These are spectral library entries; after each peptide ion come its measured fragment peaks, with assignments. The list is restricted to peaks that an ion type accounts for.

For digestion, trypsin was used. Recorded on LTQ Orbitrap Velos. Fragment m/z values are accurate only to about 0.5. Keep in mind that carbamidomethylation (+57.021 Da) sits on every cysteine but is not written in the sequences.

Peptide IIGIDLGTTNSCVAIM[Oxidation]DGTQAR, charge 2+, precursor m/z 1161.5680
(512.30,157) "b5"
(532.30,306) "y5"
(647.33,297) "y6"
(794.32,910) "y7"
(795.35,300) "y7 13C"
(906.06,133) "y17(2+)"
(907.41,539) "y8"
(908.42,211) "y8 13C"
(963.53,149) "y18(2+)"
(978.47,1000) "y9"
(979.45,398) "y9 13C"
(998.67,161) "b10"
(1048.57,186) "y20(2+)"
(1077.54,285) "y10"
(1078.53,144) "y10 13C"
(1237.60,269) "y11"
(1324.67,315) "y12"
(1325.59,214) "y12 13C"
(1344.70,255) "b13"
(1415.61,177) "b14"
(1438.63,337) "y13"
(1439.64,194) "y13 13C"
(1528.84,249) "b15"
(1529.72,130) "b15 13C"
(1539.63,289) "y14"
(1540.66,225) "y14 13C"
(1697.65,416) "y16"
(1698.72,305) "y16 13C"
Posterior probability: 99%